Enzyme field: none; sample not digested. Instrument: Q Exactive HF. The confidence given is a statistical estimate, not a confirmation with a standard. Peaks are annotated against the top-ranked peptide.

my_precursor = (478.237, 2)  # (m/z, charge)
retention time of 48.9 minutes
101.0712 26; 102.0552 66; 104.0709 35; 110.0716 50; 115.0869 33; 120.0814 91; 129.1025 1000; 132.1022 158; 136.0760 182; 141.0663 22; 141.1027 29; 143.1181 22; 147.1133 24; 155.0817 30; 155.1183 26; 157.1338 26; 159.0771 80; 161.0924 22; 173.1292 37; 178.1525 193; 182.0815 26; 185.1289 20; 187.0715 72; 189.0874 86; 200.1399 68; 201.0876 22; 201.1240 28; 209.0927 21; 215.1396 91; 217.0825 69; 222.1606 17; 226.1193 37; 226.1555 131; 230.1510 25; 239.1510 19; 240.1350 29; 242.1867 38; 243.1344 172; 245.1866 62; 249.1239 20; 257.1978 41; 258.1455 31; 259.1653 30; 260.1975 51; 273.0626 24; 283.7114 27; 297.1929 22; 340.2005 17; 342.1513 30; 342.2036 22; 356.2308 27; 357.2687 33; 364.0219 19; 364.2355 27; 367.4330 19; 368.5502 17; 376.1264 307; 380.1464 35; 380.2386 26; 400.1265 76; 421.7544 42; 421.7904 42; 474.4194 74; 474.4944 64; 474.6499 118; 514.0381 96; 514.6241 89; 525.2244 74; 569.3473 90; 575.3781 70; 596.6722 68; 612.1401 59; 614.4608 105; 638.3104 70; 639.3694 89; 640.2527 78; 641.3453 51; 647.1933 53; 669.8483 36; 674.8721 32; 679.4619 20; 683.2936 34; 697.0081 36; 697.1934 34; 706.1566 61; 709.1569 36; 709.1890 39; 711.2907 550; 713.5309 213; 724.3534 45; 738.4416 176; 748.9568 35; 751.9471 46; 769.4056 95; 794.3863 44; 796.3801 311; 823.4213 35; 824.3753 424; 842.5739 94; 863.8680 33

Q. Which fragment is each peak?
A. {"y1 +L": 132.1022, "y2 +L": 245.1866, "y6": 641.3453, "y7 +Q": 769.4056, "b2 +GE": 187.0715, "b6": 640.2527, "b7 +A": 711.2907, "b8 +L": 824.3753, "a2": 159.0771, "a7": 683.2936, "a8": 796.3801, "immonium Q": 101.0712, "immonium E": 102.0552, "immonium H": 110.0716}

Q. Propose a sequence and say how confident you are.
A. GEQGHMALL
Estimated probability: 0.95

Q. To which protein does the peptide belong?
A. Pyridoxal-dependent decarboxylase domain-containing protein 1 (PDXDC1, Q6P996), residues 86 to 94.

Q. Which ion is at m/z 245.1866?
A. m/z 245.1866 is due to y2, that is, the last 2 residues (LL), charge 1+.

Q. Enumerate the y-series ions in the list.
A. y1, y2, y6 and y7.

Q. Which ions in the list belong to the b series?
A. b2, b6, b7 and b8.